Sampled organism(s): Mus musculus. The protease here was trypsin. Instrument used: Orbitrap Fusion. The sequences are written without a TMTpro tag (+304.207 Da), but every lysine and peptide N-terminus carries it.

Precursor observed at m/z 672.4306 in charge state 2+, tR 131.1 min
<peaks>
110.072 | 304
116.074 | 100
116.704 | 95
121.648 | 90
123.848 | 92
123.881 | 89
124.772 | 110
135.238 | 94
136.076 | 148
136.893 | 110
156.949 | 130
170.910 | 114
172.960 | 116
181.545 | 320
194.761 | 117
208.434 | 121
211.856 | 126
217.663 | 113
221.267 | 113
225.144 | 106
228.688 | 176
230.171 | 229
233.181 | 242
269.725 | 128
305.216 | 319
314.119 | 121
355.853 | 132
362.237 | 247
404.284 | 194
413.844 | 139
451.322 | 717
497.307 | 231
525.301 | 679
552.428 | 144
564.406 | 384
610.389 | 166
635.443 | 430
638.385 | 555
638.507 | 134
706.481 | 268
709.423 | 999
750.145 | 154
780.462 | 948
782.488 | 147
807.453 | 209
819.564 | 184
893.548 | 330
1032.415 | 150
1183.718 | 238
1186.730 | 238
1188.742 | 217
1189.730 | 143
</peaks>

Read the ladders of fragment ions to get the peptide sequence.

Precursor at m/z 672.4306 and 2+, hence neutral mass 1342.847 Da.

y ions: C-terminus first, starting mass water plus a proton (19.018):
y1 451.322: +432.304 = K(+304.21)
y2 564.406: +113.084 = L/I
y3 635.443: +71.037 = A
y4 706.481: +71.038 = A
y5 819.564: +113.083 = L/I
Last y ion to MH+: 524.29 = maybe G + Y, after taking off the terminal +304.21; order not shown

b series (read from the N-terminus; start 1.007, a proton):
b1 362.237: +361.230 = G with the terminal +304.21
b2 525.301: +163.064 = Y
b3 638.385: +113.084 = L/I
b4 709.423: +71.038 = A
b5 780.462: +71.039 = A
b6 893.548: +113.086 = L/I
What remains between the final b ion and the whole peptide (MH+, less water)? 432.30 = K(+304.21)

The peptide in the match is GYLAAIK, at 1342.847 Da by calculation. The steps do not tell L from I, so the letters chosen there are not shown by the ladders.

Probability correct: 99%
Fragment matches: 709.423 b4, 780.462 b5, 451.322 y1, 525.301 b2, 638.385 b3, 635.443 y3, 564.406 y2, 893.548 b6, 305.216 whole tag, 706.481 y4, 362.237 b1, 497.307 a2, 819.564 y5, 610.389 a3, 136.076 immonium Y